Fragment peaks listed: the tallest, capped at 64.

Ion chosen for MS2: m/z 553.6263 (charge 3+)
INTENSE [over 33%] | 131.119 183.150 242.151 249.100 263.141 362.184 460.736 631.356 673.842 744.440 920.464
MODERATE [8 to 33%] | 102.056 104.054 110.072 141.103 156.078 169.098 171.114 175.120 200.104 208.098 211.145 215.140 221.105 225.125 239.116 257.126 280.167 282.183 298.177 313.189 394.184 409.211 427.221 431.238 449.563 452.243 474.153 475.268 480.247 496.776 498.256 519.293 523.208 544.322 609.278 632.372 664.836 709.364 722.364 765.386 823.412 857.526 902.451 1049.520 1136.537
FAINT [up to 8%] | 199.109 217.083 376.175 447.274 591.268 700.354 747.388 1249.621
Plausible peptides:
1) LQAPLSEPTLSQHTH, 99%
Modified residues: none; Precursor error: +8.8 ppm; Explained intensity: 44%; Protein: Transmembrane protein 214 (TMEM214, Q6NUQ4); Organism: Homo sapiens; Neutral mass: 1657.857 Da; Order not fixed by the main ion series: L1-Q2, S6-E7, S11-Q12
Explained peaks: 156.078 y1 +H, 257.126 y2 +T, 394.184 y3 +H, 609.278 y5 +SQ, 722.364 y6 +L, 823.412 y7 +T, 920.464 y8 +P, 460.736 y8²⁺, 1136.537 y10 +SE, 1249.621 y11 +L, 673.842 y12²⁺ +P, 449.563 y12³⁺, 709.364 y13²⁺ +A, 242.151 b2 +LQ, 313.189 b3 +A, 239.116 y2-H2O, 376.175 y3-H2O, 591.268 y5-H2O, 902.451 y8-H2O, 664.836 y12-H2O²⁺, 700.354 y13-H2O²⁺, 225.125 b2-NH3, 280.167 internal-PLS-H2O, 282.183 internal-APL, 298.177 internal-PLS, 427.221 internal-PLSE, 102.056 E immonium, 110.072 H immonium

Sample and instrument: The sample derives from Homo sapiens. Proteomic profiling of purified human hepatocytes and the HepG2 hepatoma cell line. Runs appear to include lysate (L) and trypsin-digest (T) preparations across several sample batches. Sample conditions: method: Q Exactive, LC-MS/MS. Dissociation method: HCD.